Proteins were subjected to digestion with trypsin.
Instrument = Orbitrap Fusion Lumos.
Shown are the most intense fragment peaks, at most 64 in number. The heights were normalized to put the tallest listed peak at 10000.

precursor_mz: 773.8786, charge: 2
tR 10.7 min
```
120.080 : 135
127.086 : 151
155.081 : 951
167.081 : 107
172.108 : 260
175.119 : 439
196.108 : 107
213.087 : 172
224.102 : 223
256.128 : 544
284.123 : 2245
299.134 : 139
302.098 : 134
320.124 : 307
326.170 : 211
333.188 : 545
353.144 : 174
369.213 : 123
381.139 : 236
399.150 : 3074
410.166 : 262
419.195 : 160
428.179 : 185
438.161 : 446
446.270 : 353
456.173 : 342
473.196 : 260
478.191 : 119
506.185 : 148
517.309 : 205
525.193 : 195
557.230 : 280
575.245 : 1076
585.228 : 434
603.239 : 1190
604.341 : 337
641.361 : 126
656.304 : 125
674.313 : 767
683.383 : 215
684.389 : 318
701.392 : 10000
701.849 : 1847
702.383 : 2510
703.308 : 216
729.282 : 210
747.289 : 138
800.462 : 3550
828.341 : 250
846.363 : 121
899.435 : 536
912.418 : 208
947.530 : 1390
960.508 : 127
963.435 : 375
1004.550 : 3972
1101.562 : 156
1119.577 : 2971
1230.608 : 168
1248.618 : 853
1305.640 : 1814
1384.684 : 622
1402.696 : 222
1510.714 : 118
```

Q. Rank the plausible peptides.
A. GSPGEDGFVPSALGTR (firm)

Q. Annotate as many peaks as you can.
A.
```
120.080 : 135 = immonium F
127.086 : 151 = PG-CO internal
155.081 : 951 = PG internal
167.081 : 107 = ?
172.108 : 260 = ?
175.119 : 439 = y1
196.108 : 107 = ?
213.087 : 172 = ?
224.102 : 223 = b3-H2O
256.128 : 544 = PSA internal
284.123 : 2245 = PGE internal
299.134 : 139 = b4
302.098 : 134 = GED internal
320.124 : 307 = DGF internal
326.170 : 211 = ?
333.188 : 545 = y3
353.144 : 174 = ?
369.213 : 123 = PSAL internal
381.139 : 236 = ?
399.150 : 3074 = PGED internal
410.166 : 262 = b5-H2O
419.195 : 160 = DGFV internal
428.179 : 185 = b5
438.161 : 446 = ?
446.270 : 353 = y4
456.173 : 342 = PGEDG internal
473.196 : 260 = ?
478.191 : 119 = ?
506.185 : 148 = ?
517.309 : 205 = y5
525.193 : 195 = b6-H2O
557.230 : 280 = ?
575.245 : 1076 = ?
585.228 : 434 = ?
603.239 : 1190 = PGEDGF internal
604.341 : 337 = y6
641.361 : 126 = ?
656.304 : 125 = ?
674.313 : 767 = ?
683.383 : 215 = y7-H2O
684.389 : 318 = ?
701.392 : 10000 = y7
701.849 : 1847 = y14(2+)
702.383 : 2510 = ?
703.308 : 216 = ?
729.282 : 210 = b8-H2O
747.289 : 138 = b8
800.462 : 3550 = y8
828.341 : 250 = ?
846.363 : 121 = b9
899.435 : 536 = ?
912.418 : 208 = ?
947.530 : 1390 = y9
960.508 : 127 = ?
963.435 : 375 = ?
1004.550 : 3972 = y10
1101.562 : 156 = y11-H2O
1119.577 : 2971 = y11
1230.608 : 168 = y12-H2O
1248.618 : 853 = y12
1305.640 : 1814 = y13
1384.684 : 622 = y14-H2O
1402.696 : 222 = y14
1510.714 : 118 = ?
```

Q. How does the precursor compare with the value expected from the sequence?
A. Calculated m/z: 773.8784; error: +0.2 ppm.

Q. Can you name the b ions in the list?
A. b4, b5, b8 and b9.